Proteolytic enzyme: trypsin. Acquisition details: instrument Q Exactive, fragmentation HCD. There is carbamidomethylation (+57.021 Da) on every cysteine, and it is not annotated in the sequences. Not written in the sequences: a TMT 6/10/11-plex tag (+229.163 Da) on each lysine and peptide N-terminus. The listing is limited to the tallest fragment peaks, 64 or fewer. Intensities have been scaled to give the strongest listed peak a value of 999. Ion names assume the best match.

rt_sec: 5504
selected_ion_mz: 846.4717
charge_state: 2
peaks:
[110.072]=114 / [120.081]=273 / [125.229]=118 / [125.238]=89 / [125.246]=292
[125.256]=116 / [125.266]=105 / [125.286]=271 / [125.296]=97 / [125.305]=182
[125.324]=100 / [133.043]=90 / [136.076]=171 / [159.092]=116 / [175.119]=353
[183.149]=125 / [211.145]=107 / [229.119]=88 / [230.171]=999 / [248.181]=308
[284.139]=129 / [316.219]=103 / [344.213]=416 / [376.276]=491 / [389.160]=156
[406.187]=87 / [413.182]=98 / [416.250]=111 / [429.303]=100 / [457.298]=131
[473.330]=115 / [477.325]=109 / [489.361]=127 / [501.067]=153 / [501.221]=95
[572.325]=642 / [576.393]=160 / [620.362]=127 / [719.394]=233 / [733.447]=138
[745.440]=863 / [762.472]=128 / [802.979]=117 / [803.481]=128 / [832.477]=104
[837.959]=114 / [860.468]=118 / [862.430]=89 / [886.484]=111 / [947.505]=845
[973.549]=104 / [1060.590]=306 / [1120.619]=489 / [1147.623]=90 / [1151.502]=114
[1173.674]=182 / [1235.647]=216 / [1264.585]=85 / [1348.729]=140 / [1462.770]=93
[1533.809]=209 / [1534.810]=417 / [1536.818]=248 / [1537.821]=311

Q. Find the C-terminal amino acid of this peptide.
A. R, arginine.

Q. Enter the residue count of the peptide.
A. 12 residues.

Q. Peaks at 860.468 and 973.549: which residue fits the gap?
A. A gap of 113.081 fits leucine or isoleucine (L/I), residue mass 113.084.

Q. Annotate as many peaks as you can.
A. y1 +R = 175.119, y3 +CA = 406.187, y6 +ILL = 745.440, y7 +D = 860.468, y8 +L = 973.549, y9 +F = 1120.619, y10 +D = 1235.647, y11 +L = 1348.729, b1 +N = 344.213, b2 +L = 457.298, b3 +D = 572.325, b4 +F = 719.394, b5 +L = 832.477, b6 +D = 947.505, b7 +I = 1060.590, b8 +L = 1173.674, y3-NH3 = 389.160, a1 = 316.219, a2 = 429.303, prec-NH3^2+ = 837.959, internal LD = 229.119, immonium F = 120.081, immonium C(cam) = 133.043, whole tag = 230.171

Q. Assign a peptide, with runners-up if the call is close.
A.
1. NLDFLDILLCAR (prob. 0.99)